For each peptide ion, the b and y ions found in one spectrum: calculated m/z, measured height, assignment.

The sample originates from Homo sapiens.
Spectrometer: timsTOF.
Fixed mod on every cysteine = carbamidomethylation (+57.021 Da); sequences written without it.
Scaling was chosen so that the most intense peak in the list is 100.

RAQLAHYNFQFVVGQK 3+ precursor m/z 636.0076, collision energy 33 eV
339.196 39 b6(2+)
339.203 42 y6(2+)
420.727 61 b7(2+)
431.261 80 y4
477.749 100 b8(2+)
540.325 54 b5
551.283 65 b9(2+)
615.312 93 b10(2+)
615.319 71 y10(2+)
677.384 46 b6
677.398 38 y6
683.849 51 y11(2+)
688.847 58 b11(2+)
775.909 66 y13(2+)
805.457 19 y7
816.426 29 b14(2+)
840.448 39 b7
880.455 59 b15(2+)
952.525 21 y8
1066.568 19 y9
1101.559 32 b9

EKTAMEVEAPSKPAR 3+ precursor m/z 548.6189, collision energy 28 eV
359.193 100 b3
428.238 29 y8(2+)
471.304 31 y4
542.293 38 y10(2+)
607.814 62 y11(2+)
643.332 54 y12(2+)
693.856 57 y13(2+)
918.424 85 b8

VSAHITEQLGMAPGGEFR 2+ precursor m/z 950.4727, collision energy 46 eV
322.187 61 y2
395.204 85 b4
508.251 42 y4
508.288 100 b5
609.336 46 b6
662.326 78 y6
733.363 81 y7
738.378 74 b7
864.403 44 y8
866.437 21 b8
921.425 65 y9
979.521 10 b9
1034.509 40 y10
1162.567 16 y11
1238.620 63 b12
1291.610 83 y12
1392.658 11 y13
1505.742 27 y14

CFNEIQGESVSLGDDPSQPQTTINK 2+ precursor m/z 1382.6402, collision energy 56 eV
551.192 67 b4
664.276 34 b5
792.334 31 b6
801.446 34 y7
978.399 68 b8
1113.590 100 y10
1164.499 42 b10

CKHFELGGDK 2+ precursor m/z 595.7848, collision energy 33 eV
262.140 23 y2
289.133 23 b2
376.183 34 y4
426.192 26 b3
489.267 100 y5
573.260 10 b4
618.309 68 y6
702.303 34 b5
765.378 35 y7
815.387 4 b6
872.408 19 b7
902.437 68 y8
929.430 23 b8
1030.532 18 y9
1044.457 50 b9

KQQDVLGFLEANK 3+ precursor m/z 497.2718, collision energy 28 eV
332.193 59 y3
461.235 83 y4
500.246 79 b4
553.298 72 y10(2+)
574.320 100 y5
599.315 48 b5
712.399 49 b6
721.388 44 y6
769.420 28 b7
778.409 68 y7
891.493 62 y8
916.489 18 b8

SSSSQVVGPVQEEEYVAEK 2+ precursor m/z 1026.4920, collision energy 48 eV
347.193 44 y3
446.261 59 y4
477.194 100 b5
576.262 61 b6
609.324 53 y5
675.331 33 b7
732.352 82 b8
738.367 39 y6
928.473 16 b10
996.452 14 y8
1056.532 39 b11
1223.579 28 y10
1320.632 33 y11
1377.653 57 y12
1476.722 29 y13

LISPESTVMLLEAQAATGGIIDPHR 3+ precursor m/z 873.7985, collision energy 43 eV
227.175 65 b2
314.207 28 b3
409.231 83 y3
518.780 40 y10(2+)
524.258 46 y4
540.303 69 b5
554.299 55 y11(2+)
627.335 37 b6
637.342 52 y5
653.847 58 y13(2+)
728.383 48 b7
750.426 40 y6
807.447 53 y7
827.451 33 b8
864.469 40 y8
896.972 40 y17(2+)
958.491 31 b9
965.516 48 y9
997.030 19 y19(2+)
1036.553 21 y10
1040.546 100 y20(2+)
1071.575 29 b10
1107.591 82 y11
1153.594 32 y22(2+)
1184.660 19 b11
1197.110 33 y23(2+)
1235.649 30 y12
1313.702 28 b12
1548.813 6 y15

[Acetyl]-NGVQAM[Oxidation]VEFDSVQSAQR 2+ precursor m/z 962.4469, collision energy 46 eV
589.305 90 y5
688.374 63 y6
775.406 28 y7
890.433 100 y8
1037.501 67 y9
1166.544 91 y10

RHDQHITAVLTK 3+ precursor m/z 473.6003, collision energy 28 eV
337.660 83 b5(2+)
394.202 100 b6(2+)
409.194 45 b3
444.725 86 b7(2+)
480.244 83 b8(2+)
537.253 54 b4
632.398 8 y6
674.312 63 b5
745.482 78 y7
959.481 43 b8